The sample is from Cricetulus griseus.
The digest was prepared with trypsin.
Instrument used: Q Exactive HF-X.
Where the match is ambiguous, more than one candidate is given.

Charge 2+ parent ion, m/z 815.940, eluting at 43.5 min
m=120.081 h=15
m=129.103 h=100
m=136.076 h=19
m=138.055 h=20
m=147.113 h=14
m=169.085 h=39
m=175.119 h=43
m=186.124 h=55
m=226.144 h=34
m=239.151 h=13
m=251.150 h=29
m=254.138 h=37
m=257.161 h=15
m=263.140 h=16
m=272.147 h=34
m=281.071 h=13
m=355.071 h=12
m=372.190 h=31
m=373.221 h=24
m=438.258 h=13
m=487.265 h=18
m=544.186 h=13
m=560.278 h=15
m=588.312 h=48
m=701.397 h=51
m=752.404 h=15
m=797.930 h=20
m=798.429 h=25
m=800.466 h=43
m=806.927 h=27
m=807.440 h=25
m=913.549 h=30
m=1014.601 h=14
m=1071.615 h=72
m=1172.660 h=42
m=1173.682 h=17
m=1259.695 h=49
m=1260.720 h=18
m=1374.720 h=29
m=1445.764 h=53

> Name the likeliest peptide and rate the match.
GKAN[Deamidated]STGTLVITNPTR
Probability correct: 99%
Close rivals: none close

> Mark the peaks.
y1	175.119
b2	186.124
b3-H2O	239.151
b3	257.161
b4	372.190
y3	373.221
y4	487.265
b6	560.278
y5	588.312
y6	701.397
y7	800.466
prec-H2O++	806.927
prec-NH3++	807.440
y8	913.549
y9	1014.601
y10	1071.615
y11	1172.660
y12	1259.695
y13	1374.720
y14	1445.764

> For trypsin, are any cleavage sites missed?
1, located after K2.

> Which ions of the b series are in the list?
b2, b3, b4 and b6.

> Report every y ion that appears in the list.
y1, y3, y4, y5, y6, y7, y8, y9, y10, y11, y12, y13 and y14.